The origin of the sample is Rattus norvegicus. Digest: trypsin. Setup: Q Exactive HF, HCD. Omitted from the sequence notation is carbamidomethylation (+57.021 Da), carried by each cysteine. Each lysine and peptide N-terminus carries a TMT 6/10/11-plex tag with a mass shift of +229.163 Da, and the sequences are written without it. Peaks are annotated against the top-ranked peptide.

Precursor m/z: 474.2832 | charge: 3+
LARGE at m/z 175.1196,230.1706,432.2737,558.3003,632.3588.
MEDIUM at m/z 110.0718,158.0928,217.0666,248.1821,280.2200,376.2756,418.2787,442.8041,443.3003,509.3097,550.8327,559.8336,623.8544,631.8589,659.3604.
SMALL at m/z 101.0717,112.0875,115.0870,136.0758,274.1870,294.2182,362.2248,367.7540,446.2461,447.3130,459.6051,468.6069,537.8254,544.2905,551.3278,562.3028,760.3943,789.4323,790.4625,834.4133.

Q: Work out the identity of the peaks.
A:
- 175.1196: y1
- 558.3003: y5
- 834.4133: y7
- 294.2182: b1 2+
- 367.7540: b2 2+
- 432.2737: b3 2+
- 509.3097: b5 2+
- 559.8336: b6 2+
- 158.0928: y1-NH3
- 550.8327: b6-H2O 2+
- 551.3278: b6-NH3 2+
- 468.6069: p-NH3 3+
- 101.0717: Q immonium
- 112.0875: R-NH3 immonium
- 230.1706: whole tag

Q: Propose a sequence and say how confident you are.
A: KFEPGTQR
Chance of being right: 0.99

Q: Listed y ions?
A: y1, y5 and y7.

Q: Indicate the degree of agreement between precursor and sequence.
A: The theoretical m/z is 474.2819, which gives an error of +2.7 ppm.

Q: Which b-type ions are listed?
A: b1, b2, b3, b5 and b6.